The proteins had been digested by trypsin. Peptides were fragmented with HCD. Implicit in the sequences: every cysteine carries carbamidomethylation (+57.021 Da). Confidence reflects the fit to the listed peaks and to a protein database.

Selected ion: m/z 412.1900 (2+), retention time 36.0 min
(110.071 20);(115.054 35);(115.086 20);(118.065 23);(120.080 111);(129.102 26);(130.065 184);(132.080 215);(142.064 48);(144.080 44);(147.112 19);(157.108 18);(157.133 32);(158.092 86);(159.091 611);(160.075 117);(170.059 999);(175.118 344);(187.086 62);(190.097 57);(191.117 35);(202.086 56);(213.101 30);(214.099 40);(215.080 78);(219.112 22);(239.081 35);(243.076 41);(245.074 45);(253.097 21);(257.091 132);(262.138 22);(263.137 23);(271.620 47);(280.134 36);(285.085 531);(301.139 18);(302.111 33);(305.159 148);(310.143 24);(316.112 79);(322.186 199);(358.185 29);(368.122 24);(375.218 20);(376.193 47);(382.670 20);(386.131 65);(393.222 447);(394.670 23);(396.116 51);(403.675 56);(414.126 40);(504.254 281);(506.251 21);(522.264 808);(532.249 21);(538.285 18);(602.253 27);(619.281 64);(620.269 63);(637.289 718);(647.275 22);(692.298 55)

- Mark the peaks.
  {"y(1) +R": 175.118, "y(2) +F": 322.186, "y(3) +A": 393.222, "y(4) +E": 522.264, "y(5) +D": 637.289, "b(2) +WD": 302.111, "y(1)-H2O": 157.108, "y(1)-NH3": 158.092, "y(2)-NH3": 305.159, "y(3)-NH3": 376.193, "y(4)-H2O": 504.254, "y(5)-H2O": 619.281, "y(5)-NH3": 620.269, "y(5)-H2O(2+)": 310.143, "p-NH3(2+)": 403.675, "internal AF-CO": 191.117, "internal AF": 219.112, "internal DE": 245.074, "internal DEA": 316.112, "immonium F": 120.080, "immonium W": 159.091}

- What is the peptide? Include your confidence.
  WDEAFR
Match probability: 0.99
Close rivals: none